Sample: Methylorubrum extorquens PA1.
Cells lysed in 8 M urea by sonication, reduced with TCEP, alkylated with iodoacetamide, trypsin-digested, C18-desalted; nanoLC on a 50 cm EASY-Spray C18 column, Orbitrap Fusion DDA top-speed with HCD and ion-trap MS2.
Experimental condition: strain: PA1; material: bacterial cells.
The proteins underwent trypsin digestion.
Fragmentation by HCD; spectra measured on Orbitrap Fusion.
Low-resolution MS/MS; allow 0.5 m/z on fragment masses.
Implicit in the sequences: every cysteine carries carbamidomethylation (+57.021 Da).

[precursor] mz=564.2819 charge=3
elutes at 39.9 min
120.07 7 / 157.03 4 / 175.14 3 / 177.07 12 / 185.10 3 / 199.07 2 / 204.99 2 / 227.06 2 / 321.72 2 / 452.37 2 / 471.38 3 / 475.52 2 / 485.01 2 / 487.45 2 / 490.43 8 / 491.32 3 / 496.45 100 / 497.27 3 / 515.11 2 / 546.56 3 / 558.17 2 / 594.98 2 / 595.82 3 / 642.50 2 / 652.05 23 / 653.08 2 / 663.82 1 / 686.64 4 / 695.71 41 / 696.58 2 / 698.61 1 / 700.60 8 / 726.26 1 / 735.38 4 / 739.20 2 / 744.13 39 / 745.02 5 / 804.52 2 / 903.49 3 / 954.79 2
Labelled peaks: 120.07 (imm F), 157.03 (y1-H2O), 175.14 (y1), 177.07 (a2), 204.99 (b2), 321.72 (y5²⁺), 471.38 (y8²⁺), 496.45 (y13³⁺), 515.11 (y9²⁺), 652.05 (y11²⁺ or b12²⁺), 695.71 (y12²⁺), 744.13 (y13²⁺)
Peptide matches:
#1 GFPSNCSAVERPLTR (prob. 0.99)
PTMs: only the fixed ones; Molecular formula: C71H115N23O23S; Monoisotopic mass: 1689.8257 Da; Cleavages seen: 6 of 14; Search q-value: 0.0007; Measured neutral mass: 1689.824 Da; Stretches of unproven order: G1-F2, S4-C6, A8-E10, R11-T14